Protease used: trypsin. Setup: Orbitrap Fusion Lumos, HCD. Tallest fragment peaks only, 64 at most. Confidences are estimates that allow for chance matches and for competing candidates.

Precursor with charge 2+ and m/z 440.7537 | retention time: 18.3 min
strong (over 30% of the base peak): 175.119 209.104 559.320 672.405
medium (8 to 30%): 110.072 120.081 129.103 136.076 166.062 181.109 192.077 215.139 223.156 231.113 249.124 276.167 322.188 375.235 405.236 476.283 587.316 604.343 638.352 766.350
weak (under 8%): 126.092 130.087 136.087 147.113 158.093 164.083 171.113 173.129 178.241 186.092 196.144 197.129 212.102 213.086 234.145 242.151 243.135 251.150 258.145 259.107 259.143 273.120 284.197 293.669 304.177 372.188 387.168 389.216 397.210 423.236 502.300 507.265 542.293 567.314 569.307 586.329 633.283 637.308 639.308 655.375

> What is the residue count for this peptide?
Length: 8 residues.

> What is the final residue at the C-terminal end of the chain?
R = arginine.

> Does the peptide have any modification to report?
Modifications to report: none.

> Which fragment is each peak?
* 175.12 = y1
* 389.22 = y3
* 502.30 = y4
* 559.32 = y5
* 672.41 = y6
* 405.24 = y7++
* 209.10 = b2
* 322.19 = b3
* 158.09 = y1-NH3
* 273.12 = y2-NH3
* 372.19 = y3-NH3
* 542.29 = y5-NH3
* 655.38 = y6-NH3
* 304.18 = b3-H2O
* 181.11 = a2
* 171.11 = internal IG
* 223.16 = internal HI-CO
* 251.15 = internal HI
* 284.20 = internal IGL
* 110.07 = Imm-H

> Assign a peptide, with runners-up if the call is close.
AHIGLVDR - very high, 99%

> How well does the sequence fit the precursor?
Taking 440.7536 as the calculated m/z, the error equals +0.2 ppm.

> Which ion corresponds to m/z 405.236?
The ion observed at m/z 405.236 is y7++. It represents the last 7 residues (HIGLVDR), charge 2+.

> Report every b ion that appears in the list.
b2 and b3.

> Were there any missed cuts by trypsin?
No missed sites.